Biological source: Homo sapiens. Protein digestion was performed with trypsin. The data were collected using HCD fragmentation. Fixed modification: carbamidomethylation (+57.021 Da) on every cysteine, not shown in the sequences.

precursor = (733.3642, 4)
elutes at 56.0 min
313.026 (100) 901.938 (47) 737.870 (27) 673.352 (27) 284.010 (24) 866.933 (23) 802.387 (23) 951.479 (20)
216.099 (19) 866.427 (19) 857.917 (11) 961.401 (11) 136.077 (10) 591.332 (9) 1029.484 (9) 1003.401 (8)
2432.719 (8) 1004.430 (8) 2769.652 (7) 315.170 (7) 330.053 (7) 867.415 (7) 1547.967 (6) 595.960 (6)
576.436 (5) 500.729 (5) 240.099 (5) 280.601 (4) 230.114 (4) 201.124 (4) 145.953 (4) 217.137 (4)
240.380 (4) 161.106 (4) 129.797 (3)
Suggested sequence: SQVQSLEQEVAQEEGTSQALREEAQR, 90%
Theoretical neutral mass: 2929.4013 Da | Mass error: +9.0 ppm | Backbone bonds with an ion: 8 of 25 | Protein match: Centrosomal protein of 85 kDa (CEP85, Q6P2H3) | Organism: Homo sapiens | Neutral mass: 2929.428 Da | Order not shown by the fragments: S1-Q2, Q4-E9, G15-R26
Peak assignments:
201.124 int(SL)
216.099 b2
315.170 b3
673.352 y12 2+
737.870 y13 2+
802.387 y14 2+
857.917 y15-NH3 2+
866.427 y15 2+
866.933 y15 2+ isotope
901.938 y16 2+
951.479 y17 2+
1029.484 b9